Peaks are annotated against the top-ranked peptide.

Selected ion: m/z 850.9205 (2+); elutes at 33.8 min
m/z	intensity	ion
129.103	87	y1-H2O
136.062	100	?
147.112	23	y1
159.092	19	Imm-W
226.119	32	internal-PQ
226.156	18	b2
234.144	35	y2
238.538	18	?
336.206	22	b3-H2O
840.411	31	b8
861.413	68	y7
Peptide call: KPQENGSVPTNWESK
Est. probability: 90%
Modified residues: none
Chemical formula: C73H113N21O26
Monoisotopic mass: 1699.8166 Da
Backbone bonds with an ion: 4 of 14
Source protein: Trehalose-6-phosphate hydrolase (treA, P39795)
Location: 133-147
Species: Bacillus subtilis
Neutral mass: 1699.826 Da

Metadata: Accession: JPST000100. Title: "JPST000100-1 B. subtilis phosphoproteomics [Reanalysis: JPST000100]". Organism: Bacillus subtilis. The sample: extract: phosphopeptide enrichment. Digestion of the proteins employed trypsin. The instrument used was TripleTOF 5600.